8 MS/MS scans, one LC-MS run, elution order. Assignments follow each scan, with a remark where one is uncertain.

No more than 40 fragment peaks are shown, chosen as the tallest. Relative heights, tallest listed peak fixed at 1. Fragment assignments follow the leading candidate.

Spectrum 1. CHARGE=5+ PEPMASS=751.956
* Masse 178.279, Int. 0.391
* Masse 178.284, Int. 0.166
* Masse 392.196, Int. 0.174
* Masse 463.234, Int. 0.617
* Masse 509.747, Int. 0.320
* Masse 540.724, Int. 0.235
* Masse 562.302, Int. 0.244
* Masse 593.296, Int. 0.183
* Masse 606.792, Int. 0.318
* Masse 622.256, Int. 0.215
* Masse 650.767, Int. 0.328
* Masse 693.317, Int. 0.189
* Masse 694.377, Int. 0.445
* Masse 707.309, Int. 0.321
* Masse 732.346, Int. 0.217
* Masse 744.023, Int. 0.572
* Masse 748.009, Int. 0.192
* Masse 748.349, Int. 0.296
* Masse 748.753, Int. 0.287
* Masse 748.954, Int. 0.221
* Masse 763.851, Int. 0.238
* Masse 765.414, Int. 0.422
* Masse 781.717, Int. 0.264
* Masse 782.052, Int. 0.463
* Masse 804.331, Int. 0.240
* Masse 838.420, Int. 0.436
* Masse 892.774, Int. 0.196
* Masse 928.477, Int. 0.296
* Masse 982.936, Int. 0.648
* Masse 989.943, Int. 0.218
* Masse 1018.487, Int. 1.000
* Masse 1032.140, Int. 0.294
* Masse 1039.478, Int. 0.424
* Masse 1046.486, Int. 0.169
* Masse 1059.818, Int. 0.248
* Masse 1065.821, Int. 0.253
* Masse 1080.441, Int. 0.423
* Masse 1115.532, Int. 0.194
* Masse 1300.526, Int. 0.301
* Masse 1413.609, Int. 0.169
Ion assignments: 392.196 -> y3 +AC[+71.0371]K, 463.234 -> y4 +A, 562.302 -> y5 +V, 1018.487 -> y9, 509.747 -> y9++, 1115.532 -> y21++, 744.023 -> y21+++, 781.717 -> y22+++ +I, 838.420 -> y24+++ +GL, 892.774 -> y25+++ +Y, 804.331 -> b6, 1080.441 -> b8 +FE, 540.724 -> b8++, 622.256 -> b9++ +Y, 1300.526 -> b10 +G, 650.767 -> b10++, 1413.609 -> b11 +L, 707.309 -> b11++, 763.851 -> b12++ +I, 748.349 -> prec-H2O^5, 782.052 -> y22+++ 13C
ID: FNHEFEFEYGLIGGAAIDEHHNPLPEETVAAC[+71.0371]K (90%)
Precursor neutral mass: 3754.744 Da

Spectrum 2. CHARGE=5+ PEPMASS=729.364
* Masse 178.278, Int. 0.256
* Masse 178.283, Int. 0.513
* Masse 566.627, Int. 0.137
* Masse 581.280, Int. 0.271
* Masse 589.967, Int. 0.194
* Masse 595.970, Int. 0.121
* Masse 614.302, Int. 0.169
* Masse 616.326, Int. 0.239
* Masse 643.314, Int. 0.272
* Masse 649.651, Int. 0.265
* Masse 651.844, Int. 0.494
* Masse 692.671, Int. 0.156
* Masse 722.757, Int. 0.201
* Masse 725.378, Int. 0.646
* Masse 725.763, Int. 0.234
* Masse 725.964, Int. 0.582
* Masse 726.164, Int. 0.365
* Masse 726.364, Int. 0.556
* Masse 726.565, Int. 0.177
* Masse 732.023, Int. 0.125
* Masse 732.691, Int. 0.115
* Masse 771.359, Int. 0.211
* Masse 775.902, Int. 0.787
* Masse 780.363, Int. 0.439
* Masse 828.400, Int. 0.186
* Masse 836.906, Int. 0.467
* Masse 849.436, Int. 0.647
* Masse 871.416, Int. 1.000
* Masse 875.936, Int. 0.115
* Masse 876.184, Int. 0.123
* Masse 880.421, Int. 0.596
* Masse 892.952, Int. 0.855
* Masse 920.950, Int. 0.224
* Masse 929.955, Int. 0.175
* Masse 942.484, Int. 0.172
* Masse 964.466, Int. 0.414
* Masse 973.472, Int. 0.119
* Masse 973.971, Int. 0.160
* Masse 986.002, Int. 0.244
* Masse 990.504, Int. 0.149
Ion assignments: 990.504 -> y8, 616.326 -> y10++ +LQ, 651.844 -> y11++ +A, 725.378 -> y12++ +F, 775.902 -> y13++ +T, 849.436 -> y14++ +F, 566.627 -> y14+++, 892.952 -> y15++ +S, 942.484 -> y16++ +V, 986.002 -> y17++ +S, 780.363 -> b15++, 836.906 -> b16++ +L, 880.421 -> b17++ +S, 929.955 -> b18++ +V, 973.472 -> b19++ +S, 732.023 -> b21+++ +FT, 771.359 -> b15-H2O++, 828.400 -> b16-NH3++, 871.416 -> b17-H2O++, 920.950 -> b18-H2O++, 964.466 -> b19-H2O++, 725.763 -> prec-H2O^5, 725.964 -> prec-NH3^5, 726.164 -> prec-NH3^5 13C, 726.364 -> prec-NH3^5 13C2, 726.565 -> prec-NH3^5 13C3, 973.971 -> b19++ 13C
ID: AANNTHGILNHAEDTLSVSFTFALQTNHQISYK (90%)
Formula: C160H244N46O52
Precursor neutral mass: 3641.784 Da

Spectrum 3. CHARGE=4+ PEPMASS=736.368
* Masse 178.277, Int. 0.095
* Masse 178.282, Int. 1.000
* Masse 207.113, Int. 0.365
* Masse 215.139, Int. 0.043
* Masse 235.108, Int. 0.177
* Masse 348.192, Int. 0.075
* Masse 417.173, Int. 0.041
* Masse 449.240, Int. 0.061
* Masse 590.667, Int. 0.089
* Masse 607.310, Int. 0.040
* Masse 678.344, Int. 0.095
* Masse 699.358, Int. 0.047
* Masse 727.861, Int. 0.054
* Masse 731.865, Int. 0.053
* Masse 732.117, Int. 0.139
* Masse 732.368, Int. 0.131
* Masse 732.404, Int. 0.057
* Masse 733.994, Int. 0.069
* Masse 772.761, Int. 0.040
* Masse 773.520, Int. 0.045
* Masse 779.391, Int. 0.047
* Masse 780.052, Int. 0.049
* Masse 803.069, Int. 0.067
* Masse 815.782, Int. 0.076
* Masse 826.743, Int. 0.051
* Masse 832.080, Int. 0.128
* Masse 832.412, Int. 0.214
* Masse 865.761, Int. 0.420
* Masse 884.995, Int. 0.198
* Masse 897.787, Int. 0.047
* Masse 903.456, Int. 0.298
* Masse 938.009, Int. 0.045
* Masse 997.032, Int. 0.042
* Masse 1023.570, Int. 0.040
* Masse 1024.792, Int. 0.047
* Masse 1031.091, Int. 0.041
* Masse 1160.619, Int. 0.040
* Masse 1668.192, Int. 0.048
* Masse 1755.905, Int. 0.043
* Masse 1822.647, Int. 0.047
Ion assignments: no ion series assigned
ID: unidentified
Precursor neutral mass: 2941.443 Da

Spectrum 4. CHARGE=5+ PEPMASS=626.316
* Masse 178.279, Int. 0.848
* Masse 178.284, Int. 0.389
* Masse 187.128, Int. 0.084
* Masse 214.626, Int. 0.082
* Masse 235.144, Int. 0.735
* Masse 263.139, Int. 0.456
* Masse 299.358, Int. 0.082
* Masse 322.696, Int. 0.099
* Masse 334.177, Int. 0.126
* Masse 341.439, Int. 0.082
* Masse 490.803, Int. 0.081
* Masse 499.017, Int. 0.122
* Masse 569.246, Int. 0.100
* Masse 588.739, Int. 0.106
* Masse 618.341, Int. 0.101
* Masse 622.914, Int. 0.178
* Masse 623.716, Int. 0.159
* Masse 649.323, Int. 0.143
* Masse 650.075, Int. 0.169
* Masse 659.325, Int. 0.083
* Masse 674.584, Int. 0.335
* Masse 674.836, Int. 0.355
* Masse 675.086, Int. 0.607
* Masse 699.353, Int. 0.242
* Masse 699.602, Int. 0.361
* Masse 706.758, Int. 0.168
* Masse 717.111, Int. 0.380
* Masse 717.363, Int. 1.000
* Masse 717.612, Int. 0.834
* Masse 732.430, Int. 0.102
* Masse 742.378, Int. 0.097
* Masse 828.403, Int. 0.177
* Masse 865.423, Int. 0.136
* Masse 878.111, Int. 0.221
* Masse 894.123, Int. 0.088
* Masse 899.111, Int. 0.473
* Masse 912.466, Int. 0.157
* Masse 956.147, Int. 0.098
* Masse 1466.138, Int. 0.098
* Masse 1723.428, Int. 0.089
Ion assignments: 322.696 -> y5++, 912.466 -> y16++, 865.423 -> y22+++, 899.111 -> y23+++ +T, 263.139 -> b2 +YV, 334.177 -> b3 +A, 742.378 -> y6-NH3, 235.144 -> a2, 622.914 -> prec-NH3^5
ID: YVAVTLEMIHM[Oxidation]ASLVHDDVIDDAELRR (30%); else YVAVTLEM[Oxidation]IHMASLVHDDVIDDAELRR (30%); else something unlisted (40%)
Precursor neutral mass: 3126.544 Da

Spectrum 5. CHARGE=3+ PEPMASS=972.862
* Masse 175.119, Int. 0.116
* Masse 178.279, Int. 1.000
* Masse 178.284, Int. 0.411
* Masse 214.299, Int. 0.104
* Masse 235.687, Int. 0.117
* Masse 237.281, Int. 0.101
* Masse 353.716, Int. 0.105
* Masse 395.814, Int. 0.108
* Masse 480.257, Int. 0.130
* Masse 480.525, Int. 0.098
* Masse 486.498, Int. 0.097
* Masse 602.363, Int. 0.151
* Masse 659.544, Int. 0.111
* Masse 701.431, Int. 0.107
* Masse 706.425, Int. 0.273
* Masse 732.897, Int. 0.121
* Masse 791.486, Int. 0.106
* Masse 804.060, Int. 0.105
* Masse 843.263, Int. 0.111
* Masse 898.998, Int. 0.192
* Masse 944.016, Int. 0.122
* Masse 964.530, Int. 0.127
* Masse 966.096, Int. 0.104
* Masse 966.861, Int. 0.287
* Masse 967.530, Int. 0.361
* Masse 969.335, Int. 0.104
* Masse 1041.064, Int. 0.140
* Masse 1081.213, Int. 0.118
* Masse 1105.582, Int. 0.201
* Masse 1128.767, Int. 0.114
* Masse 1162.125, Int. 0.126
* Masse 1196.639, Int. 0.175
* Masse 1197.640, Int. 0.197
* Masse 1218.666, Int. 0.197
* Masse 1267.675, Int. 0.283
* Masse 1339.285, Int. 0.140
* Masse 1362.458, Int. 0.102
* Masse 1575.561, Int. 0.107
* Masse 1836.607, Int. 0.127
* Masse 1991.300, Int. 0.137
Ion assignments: 175.119 -> y1 +R, 602.363 -> y5, 701.431 -> y6 +V, 967.530 -> y8 +EH, 1196.639 -> y10 +TQ, 1267.675 -> y11 +A, 1041.064 -> y19++, 1105.582 -> y20++ +E, 1162.125 -> y21++ +I, 480.257 -> b5, 706.425 -> b7 +LI, 353.716 -> b7++, 732.897 -> b14++, 966.861 -> prec-NH3+++, 1197.640 -> y10 13C
ID: HGTIALIEQGTPVFALATQEHVNLSIR selected as M+1 (90%)
Formula: C130H211N37O39
Precursor neutral mass: 2915.564 Da (M+1 peak)

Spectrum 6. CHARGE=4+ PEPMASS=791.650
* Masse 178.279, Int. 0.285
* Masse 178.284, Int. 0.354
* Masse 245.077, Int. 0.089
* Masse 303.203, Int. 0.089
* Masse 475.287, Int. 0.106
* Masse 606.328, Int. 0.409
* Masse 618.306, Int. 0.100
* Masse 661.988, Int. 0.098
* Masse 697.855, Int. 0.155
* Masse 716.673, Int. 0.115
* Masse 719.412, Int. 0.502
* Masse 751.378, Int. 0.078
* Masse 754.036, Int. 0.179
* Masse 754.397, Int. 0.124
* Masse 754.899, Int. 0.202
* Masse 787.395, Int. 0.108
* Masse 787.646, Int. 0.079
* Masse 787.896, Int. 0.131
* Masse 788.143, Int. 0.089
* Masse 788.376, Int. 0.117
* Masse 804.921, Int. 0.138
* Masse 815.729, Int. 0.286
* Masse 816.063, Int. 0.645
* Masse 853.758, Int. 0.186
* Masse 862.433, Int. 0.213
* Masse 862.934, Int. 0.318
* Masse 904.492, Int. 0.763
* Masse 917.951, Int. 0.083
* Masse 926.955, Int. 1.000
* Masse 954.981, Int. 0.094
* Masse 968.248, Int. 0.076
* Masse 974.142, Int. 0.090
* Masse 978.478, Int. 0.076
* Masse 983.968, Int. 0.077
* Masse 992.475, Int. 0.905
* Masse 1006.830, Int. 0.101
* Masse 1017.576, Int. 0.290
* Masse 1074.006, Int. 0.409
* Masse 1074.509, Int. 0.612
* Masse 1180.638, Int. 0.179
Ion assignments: 303.203 -> y3 +GVK, 475.287 -> y5 +TA, 606.328 -> y6 +M, 719.412 -> y7 +L, 904.492 -> y9 +NA, 1017.576 -> y10 +L, 1180.638 -> y11 +Y, 697.855 -> b14++, 754.397 -> b15++ +I, 804.921 -> b16++ +T, 862.433 -> b17++ +D, 926.955 -> b18++ +E, 618.306 -> b18+++, 992.475 -> b19++ +M, 661.988 -> b19+++, 1074.006 -> b20++ +Y, 754.036 -> b21+++ +L, 815.729 -> b23+++ +NA, 917.951 -> b18-H2O++, 983.968 -> b19-NH3++, 787.395 -> prec-NH3++++, 245.077 -> int. DE, 754.899 -> b15++ 13C, 787.646 -> prec-NH3++++ 13C, 787.896 -> prec-NH3++++ 13C2, 788.143 -> prec-NH3++++ 13C3, 816.063 -> b23+++ 13C, 862.934 -> b17++ 13C, 1074.509 -> b20++ 13C
ID: KGSGLNVETHNISGITDEMYLNALMTAGVK (90%)
Formula: C135H223N37O46S2
Precursor neutral mass: 3162.571 Da

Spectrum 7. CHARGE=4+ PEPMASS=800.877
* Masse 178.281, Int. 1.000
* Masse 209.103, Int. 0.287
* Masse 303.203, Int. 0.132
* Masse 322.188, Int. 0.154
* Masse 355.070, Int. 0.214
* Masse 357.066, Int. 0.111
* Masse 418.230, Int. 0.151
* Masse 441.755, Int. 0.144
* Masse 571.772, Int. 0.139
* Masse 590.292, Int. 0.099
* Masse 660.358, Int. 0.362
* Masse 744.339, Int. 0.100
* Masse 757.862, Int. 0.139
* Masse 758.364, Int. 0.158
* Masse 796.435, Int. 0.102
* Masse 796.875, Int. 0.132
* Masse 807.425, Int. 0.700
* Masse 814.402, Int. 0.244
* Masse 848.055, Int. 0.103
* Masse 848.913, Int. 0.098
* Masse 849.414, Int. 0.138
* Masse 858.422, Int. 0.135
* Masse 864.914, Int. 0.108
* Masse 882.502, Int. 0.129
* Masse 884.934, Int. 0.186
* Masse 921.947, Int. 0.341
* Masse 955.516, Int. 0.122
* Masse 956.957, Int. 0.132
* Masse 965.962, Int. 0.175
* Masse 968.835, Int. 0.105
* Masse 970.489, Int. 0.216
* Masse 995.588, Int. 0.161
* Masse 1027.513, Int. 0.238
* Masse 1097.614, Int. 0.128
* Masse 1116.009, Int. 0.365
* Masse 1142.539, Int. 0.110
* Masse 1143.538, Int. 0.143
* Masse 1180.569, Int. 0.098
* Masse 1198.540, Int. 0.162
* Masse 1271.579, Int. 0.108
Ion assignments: 303.203 -> y3 +GVK, 418.230 -> y4 +D, 660.358 -> y6 +EL, 807.425 -> y7 +F, 970.489 -> y8 +Y, 1027.513 -> y9 +G, 1142.539 -> y10 +D, 571.772 -> y10++, 1271.579 -> y11 +E, 209.103 -> b2 +AH, 322.188 -> b3 +L, 757.862 -> b12++, 814.402 -> b13++ +L, 921.947 -> b16++ +SAG, 1116.009 -> b20++, 744.339 -> b20+++, 848.913 -> b14-H2O++, 956.957 -> b17-NH3++, 758.364 -> b12++ 13C, 849.414 -> b14-H2O++ 13C, 1143.538 -> y10 13C
ID: AHLFQLM[Oxidation]DEHLYLSAGSEDGYFELDGVK (90%)
Formula: C144H210N34O47S
Precursor neutral mass: 3199.479 Da

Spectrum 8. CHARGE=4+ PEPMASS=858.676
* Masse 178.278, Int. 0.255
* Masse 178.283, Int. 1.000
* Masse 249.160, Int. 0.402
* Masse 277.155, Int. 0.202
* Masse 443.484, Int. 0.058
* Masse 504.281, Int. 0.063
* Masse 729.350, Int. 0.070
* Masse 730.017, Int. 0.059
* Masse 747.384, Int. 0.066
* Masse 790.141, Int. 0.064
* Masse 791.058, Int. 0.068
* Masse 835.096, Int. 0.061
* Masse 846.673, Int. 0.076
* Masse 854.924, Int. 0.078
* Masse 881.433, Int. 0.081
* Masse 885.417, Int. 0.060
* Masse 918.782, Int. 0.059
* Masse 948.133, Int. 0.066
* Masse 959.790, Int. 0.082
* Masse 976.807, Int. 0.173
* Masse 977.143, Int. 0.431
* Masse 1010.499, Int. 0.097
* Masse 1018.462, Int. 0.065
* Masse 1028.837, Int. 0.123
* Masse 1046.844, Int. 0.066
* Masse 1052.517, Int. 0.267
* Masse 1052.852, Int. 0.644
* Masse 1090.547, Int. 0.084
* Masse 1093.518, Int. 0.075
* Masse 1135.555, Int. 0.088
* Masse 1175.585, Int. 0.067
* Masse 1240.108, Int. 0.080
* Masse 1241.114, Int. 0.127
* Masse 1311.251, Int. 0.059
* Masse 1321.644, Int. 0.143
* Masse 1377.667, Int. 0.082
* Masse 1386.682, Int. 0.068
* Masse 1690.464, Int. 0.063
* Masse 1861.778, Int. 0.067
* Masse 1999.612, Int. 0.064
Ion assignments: 1175.585 -> y20++, 1240.108 -> y21++ +E, 1321.644 -> y22++ +Y, 881.433 -> y22+++, 976.807 -> y25+++ +SAQ, 1028.837 -> y27+++ +GV, 1052.517 -> y28+++ +A, 277.155 -> b2 +YL, 504.281 -> b5 +AGV, 1046.844 -> b28+++, 249.160 -> a2, 977.143 -> y25+++ 13C, 1052.852 -> y28+++ 13C
ID: YLAGVSAQYESEVVYHNMKEDLEAQGIIFK (60%); else something unlisted (40%)
Precursor neutral mass: 3430.675 Da

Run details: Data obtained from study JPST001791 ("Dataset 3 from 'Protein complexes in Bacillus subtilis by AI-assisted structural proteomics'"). Species sampled: Bacillus subtilis subsp. subtilis str. 168. Recorded for this sample: strain: 168; material: cells, soluble proteome; treatment: in-cell crosslinking with DSSO; extract: crosslinked peptides enriched by cation exchange and size exclusion chromatography. The protease here was trypsin. What were the spectra measured on? Orbitrap Fusion Lumos.